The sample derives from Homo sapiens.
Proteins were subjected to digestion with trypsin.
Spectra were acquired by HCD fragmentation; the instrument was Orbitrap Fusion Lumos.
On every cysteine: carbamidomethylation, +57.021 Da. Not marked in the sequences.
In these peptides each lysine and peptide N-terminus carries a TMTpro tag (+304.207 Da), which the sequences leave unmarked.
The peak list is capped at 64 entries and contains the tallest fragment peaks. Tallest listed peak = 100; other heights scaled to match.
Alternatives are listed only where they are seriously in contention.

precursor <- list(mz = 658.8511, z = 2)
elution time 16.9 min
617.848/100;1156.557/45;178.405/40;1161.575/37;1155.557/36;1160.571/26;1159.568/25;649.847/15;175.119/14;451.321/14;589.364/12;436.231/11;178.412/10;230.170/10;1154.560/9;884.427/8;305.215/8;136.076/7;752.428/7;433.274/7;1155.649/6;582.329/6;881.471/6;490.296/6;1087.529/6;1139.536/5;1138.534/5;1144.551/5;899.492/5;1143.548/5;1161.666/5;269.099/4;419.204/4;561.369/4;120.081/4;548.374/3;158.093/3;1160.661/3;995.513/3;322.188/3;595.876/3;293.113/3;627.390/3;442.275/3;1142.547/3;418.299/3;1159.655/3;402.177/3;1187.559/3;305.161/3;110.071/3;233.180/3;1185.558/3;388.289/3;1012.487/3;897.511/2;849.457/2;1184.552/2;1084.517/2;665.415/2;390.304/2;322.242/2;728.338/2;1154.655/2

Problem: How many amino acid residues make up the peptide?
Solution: Residues: 8.

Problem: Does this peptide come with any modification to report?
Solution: Modifications to report: none.

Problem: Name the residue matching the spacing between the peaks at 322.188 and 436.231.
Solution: Subtraction gives 114.043, which matches the residue mass of asparagine (N) (114.043).

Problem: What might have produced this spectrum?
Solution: QGVYENFR (99%)

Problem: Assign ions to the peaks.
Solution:
175.12	y1
322.19	y2
436.23	y3
728.34	y5
884.43	y7
433.27	b1
490.30	b2
589.36	b3
752.43	b4
881.47	b5
995.51	b6
158.09	y1-NH3
305.16	y2-NH3
419.20	y3-NH3
561.37	a3
649.85	precursor-H2O++
120.08	immonium F
136.08	immonium Y
305.22	tag ion

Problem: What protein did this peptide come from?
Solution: Rho guanine nucleotide exchange factor TIAM1 (TIAM1, Q13009), residues 381 to 388.

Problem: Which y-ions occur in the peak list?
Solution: y1, y2, y3, y5 and y7.

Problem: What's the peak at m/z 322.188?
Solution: The identity of the m/z 322.188 peak is y2: the last 2 residues (FR), charge 1+.